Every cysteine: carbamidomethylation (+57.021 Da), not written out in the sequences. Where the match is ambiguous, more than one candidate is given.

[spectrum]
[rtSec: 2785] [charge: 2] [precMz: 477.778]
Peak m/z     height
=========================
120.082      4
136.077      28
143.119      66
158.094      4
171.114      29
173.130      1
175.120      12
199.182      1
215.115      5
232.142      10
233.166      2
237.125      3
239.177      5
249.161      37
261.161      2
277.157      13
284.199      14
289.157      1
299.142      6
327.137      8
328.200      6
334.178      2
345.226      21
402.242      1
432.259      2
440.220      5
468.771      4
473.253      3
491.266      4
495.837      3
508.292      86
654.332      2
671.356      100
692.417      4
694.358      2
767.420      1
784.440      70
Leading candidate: GILYYIGR, 0.99
Modified residues: none
Backbone bonds with an ion: 6 of 7
Observed mass: 953.541 Da
Residues the ladder does not order: G1-I2
Assigned peaks: 671.36 -> y_5, 508.29 -> y_4, 784.44 -> y_6, 143.12 -> a_2, 249.16 -> internal-LY-CO, 171.11 -> b_2, 136.08 -> immonium Y, 345.23 -> y_3, 284.20 -> b_3, 277.16 -> internal-LY, 175.12 -> y_1, 232.14 -> y_2, 327.14 -> internal-YY, 299.14 -> internal-YY-CO, 328.20 -> y_3-NH3, 215.12 -> y_2-NH3, 440.22 -> internal-LYY, 158.09 -> y_1-NH3, 468.77 -> p-H2O++, 491.27 -> y_4-NH3, 334.18 -> internal-YIG, 654.33 -> y_5-NH3, 767.42 -> y_6-NH3

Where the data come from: Sample source (organism): Homo sapiens. For digestion, trypsin was used. Ions fragmented via HCD.